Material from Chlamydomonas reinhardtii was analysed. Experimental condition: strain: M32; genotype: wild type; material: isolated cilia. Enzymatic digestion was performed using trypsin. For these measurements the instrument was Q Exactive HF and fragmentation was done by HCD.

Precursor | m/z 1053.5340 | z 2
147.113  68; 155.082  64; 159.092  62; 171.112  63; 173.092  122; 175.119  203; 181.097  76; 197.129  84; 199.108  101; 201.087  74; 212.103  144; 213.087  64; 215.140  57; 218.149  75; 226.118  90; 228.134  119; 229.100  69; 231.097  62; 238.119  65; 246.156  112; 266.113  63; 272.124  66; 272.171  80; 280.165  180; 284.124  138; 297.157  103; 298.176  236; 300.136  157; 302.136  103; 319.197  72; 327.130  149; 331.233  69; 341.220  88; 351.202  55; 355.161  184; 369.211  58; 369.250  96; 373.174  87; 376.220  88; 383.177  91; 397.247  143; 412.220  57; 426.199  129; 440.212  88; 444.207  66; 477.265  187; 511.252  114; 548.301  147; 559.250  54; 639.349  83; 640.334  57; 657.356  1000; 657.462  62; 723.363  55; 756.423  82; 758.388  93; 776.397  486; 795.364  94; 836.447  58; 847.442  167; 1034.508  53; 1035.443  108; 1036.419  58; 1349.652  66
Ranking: {"AAQ(+0.98)TALTVGSTAWAPMATGTAK": "95%"}
Modified residues: deamidation on Q3
Elemental formula: C91H148N24O31S
Monoisotopic mass: 2105.0463 Da
Error: +3.4 ppm
Matched intensity: 34%
Backbone bonds with an ion: 12 of 21
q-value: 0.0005
Stretches of unproven order: A1-Q3, L6-V8, G9-W13, P15-M16
Fragment annotation: y(1)+ at 147.113; y(2)+ at 218.149; y(3)+ at 319.197; y(4)+ at 376.220; y(5)+ at 477.265; y(6)+ at 548.301; y(8)+ at 776.397; y(9)+ at 847.442; y(14)+ at 1349.652; b(3)+ at 272.124; b(4)+ at 373.174; b(5)+ at 444.207; y(8)-H2O+ at 758.388; b(4)-H2O+ at 355.161; b(5)-H2O+ at 426.199; b(7)-H2O+ at 640.334; internal-AQ(+0.98)T-H2O at 284.124; internal-APM at 300.136; internal-AQ(+0.98)T at 302.136; internal-PMATGT at 559.250; imm W at 159.092